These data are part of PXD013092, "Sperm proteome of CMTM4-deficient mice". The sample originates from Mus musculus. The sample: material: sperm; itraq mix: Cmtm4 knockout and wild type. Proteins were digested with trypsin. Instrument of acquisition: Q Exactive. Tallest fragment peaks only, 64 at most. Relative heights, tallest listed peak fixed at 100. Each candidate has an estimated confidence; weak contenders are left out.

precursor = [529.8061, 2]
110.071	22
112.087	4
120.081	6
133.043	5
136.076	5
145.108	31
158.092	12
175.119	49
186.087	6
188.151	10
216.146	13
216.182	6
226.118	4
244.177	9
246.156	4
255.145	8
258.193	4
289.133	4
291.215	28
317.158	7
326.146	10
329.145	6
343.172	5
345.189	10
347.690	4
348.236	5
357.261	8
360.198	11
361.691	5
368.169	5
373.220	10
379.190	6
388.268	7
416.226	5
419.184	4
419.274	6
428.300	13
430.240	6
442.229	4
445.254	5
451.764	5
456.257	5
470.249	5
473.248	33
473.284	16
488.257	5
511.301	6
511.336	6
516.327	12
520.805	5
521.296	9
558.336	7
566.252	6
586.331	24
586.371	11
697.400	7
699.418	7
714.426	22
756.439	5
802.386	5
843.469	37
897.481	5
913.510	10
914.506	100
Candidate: (itraq4)-AEQLLGQR
P(correct): 99%
Molecular formula: C42[13C]3H79N14[15N]O14; Backbone bonds with an ion: 7 of 7; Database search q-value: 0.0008; Protein: Nesprin-2 (Syne2, Q6ZWQ0); Location: 860-867; Precursor neutral mass: 1057.598 Da; Residues the ladder does not order: none
Peak assignments: {"y1+": 175.119, "y3+": 360.198, "y4+": 473.284, "y5+": 586.371, "y6+": 714.426, "y7+": 843.469, "b1+": 216.146, "b2+": 345.189, "b3+": 473.248, "b4+": 586.331, "b5+": 699.418, "b6+": 756.439, "y1-NH3+": 158.092, "y3-NH3+": 343.172, "y4-NH3+": 456.257, "y6-NH3+": 697.400, "a1+": 188.151, "a3+": 445.254, "a4+": 558.336, "precursor-H2O++": 520.805, "precursor-NH3++": 521.296, "int(GQ)": 186.087, "R-NH3 immonium": 112.087, "cleaved tag": 145.108}